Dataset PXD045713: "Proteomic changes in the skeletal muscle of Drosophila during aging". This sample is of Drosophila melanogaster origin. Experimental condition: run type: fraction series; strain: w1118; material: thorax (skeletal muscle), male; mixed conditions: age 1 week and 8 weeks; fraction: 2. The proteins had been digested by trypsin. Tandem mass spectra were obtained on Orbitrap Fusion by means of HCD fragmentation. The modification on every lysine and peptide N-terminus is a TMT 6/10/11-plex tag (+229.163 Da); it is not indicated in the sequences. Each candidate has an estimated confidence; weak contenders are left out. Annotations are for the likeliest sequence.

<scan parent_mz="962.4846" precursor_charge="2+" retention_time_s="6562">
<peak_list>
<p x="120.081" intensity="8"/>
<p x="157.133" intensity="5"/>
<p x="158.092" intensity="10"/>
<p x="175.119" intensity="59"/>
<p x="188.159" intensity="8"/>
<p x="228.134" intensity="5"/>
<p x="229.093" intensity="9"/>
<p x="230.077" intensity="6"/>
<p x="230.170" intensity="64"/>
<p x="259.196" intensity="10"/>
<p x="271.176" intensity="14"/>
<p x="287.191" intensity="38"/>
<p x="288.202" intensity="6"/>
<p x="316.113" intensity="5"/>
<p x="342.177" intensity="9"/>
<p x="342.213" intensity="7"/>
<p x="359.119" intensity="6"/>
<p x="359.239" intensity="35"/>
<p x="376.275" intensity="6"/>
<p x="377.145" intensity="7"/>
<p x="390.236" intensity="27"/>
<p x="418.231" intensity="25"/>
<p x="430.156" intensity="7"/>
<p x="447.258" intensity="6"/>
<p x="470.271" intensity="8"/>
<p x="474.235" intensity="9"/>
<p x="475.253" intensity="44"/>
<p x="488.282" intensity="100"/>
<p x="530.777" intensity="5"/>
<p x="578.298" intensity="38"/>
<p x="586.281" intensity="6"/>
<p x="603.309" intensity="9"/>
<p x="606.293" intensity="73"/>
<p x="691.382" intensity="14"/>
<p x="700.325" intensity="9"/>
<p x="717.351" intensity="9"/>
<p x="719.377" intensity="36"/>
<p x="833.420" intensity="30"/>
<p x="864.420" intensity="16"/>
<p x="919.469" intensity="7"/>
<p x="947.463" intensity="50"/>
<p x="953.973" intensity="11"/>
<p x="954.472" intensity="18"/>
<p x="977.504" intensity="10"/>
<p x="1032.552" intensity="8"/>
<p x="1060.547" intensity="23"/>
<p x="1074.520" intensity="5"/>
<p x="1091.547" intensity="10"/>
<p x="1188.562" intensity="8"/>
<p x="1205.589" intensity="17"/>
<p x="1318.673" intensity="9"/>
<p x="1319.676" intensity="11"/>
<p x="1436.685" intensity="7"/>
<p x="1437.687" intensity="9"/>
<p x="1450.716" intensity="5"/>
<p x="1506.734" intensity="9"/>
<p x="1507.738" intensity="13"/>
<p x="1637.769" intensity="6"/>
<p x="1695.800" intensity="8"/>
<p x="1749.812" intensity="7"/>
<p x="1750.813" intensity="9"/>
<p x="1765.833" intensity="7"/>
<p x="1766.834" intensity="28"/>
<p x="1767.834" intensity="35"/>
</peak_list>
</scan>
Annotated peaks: y1 +R (175.119) | y2 +I (288.202) | y3 +A (359.239) | y4 +E (488.282) | y5 +D (603.309) | y6 +N (717.351) | y7 +F (864.420) | y8 +L (977.504) | y9 +N (1091.547) | y10 +N (1205.589) | y11 +I (1318.673) | y13 +GM (1506.734) | y14 +M (1637.769) | b1 +G (287.191) | b2 +M (418.231) | b3 +G (475.253) | b4 +M (606.293) | b5 +I (719.377) | b6 +N (833.420) | b7 +N (947.463) | b8 +L (1060.547) | b11 +FND (1436.685) | y1-17 (158.092) | y2-17 (271.176) | y3-17 (342.213) | y4-18 (470.271) | y5-17 (586.281) | y6-17 (700.325) | y9-17 (1074.520) | y10-17 (1188.562) | a1 (259.196) | a2 (390.236) | a3 (447.258) | a4 (578.298) | a5 (691.382) | a7 (919.469) | a8 (1032.552) | p-17(2+) (953.973) | internal IN (228.134) | internal NN (229.093) | internal ND (230.077) | internal DEA (316.113) | internal INN (342.177) | internal NDE (359.119) | internal FND (377.145) | internal NDEA (430.156) | F immonium (120.081) | tag ion (230.170) | p-17(2+) iso1 (954.472) | y11 iso1 (1319.676) | b11 iso1 (1437.687) | y13 iso1 (1507.738)
Match: GMGMINNLFNDEAIR [almost certain]
Modified residues: only the fixed ones
Elemental formula: C79[13C]4H135N22[15N]O25S2
Theoretical neutral mass: 1922.9545 Da
Precursor mass error: +0.1 ppm
Explained intensity: 88%
Organism: Drosophila melanogaster
Precursor neutral mass: 1922.955 Da
Order not fixed by the main ion series: none